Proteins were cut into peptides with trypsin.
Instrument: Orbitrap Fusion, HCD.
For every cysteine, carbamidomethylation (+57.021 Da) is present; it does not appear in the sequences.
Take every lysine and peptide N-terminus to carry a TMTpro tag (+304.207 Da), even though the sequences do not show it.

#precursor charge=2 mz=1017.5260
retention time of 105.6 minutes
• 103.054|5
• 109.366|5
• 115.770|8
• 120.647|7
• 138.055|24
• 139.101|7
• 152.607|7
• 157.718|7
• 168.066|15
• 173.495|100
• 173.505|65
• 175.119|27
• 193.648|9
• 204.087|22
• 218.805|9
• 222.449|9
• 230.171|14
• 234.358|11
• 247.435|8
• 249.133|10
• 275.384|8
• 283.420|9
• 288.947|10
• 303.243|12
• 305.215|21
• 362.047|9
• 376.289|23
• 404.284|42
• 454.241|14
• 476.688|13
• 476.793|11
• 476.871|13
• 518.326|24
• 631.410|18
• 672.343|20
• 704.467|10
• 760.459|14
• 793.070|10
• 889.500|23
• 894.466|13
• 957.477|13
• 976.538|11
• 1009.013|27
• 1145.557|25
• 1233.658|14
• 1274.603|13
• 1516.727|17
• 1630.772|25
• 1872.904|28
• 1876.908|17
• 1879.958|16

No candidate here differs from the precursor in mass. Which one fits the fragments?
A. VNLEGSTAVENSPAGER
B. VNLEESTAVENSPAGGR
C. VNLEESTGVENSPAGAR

VNLEESTGVENSPAGAR, choice C. Compare the matched b and y ions: 8 for A, 12 for B and 14 for C.

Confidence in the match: almost certain
Peak assignments:
175.119,y_1
305.215,cleaved tag
376.289,a_1
404.284,b_1
454.241,y_5-NH3
518.326,b_2
631.410,b_3
672.343,y_7
760.459,b_4
889.500,b_5
957.477,y_10
976.538,b_6
1009.013,precursor-NH3²⁺
1145.557,y_12
1233.658,b_9
1274.603,y_13
1516.727,y_15
1630.772,y_16